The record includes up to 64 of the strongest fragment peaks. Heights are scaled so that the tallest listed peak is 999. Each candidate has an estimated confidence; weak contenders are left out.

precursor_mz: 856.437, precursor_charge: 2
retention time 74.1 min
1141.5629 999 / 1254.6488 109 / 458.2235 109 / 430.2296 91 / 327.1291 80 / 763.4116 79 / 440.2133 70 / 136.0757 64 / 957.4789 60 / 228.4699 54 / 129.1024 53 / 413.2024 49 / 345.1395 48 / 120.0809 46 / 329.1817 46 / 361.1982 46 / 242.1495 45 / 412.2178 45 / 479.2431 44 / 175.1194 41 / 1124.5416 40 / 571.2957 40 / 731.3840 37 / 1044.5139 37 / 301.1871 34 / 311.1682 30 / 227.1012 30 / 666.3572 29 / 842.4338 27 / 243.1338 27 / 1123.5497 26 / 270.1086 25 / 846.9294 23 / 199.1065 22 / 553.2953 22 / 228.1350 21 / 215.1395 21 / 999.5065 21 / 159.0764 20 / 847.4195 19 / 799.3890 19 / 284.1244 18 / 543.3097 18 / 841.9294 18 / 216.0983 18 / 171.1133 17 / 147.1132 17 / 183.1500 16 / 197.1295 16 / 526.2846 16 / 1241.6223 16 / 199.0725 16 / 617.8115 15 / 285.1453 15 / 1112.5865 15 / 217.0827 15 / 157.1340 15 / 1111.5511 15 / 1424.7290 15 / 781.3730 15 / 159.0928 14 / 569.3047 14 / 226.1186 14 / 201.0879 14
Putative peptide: ESAGLIPSPELQEWR (confident)
PTMs: none; Calculated mass: 1710.8577 Da; Protein: 55 kDa erythrocyte membrane protein (MPP1, Q00013); Measured neutral mass: 1710.859 Da; Order not fixed by the main ion series: E1-S2, A3-G4, P9-E10, L11-E13
Identified fragments: 1141.5629 is y9+, 1254.6488 is y10+, 458.2235 is b5+, 430.2296 is a5+, 327.1291 is b4-H2O+, 440.2133 is b5-H2O+, 957.4789 is y7+, 345.1395 is b4+, 329.1817 is internal SAGL, 361.1982 is y2+, 242.1495 is internal LQ, 479.2431 is y7++, 175.1194 is y1+, 1124.5416 is y9-NH3+, 731.3840 is y5+, 1044.5139 is y8+, 227.1012 is internal PE, 243.1338 is internal EL, 1123.5497 is y9-H2O+, 270.1086 is b3-H2O+, 199.1065 is internal PE-CO, 553.2953 is b6-H2O+, 215.1395 is internal EL-CO, 159.0764 is internal SA, 847.4195 is p-H2O++, 216.0983 is internal SAG, 171.1133 is internal GL, 199.0725 is b2-H2O+, 217.0827 is b2+, 159.0928 is immonium W

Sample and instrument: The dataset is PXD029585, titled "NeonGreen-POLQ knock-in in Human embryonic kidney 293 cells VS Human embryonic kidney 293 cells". The sample was obtained from Homo sapiens. Recorded for this sample: strain: HEK-293T; material: nuclear extract; extract: mNeonGreen-Trap immunoprecipitation. Proteolysis was carried out with trypsin. MS2 spectra: HCD, acquired on Orbitrap Exploris 480.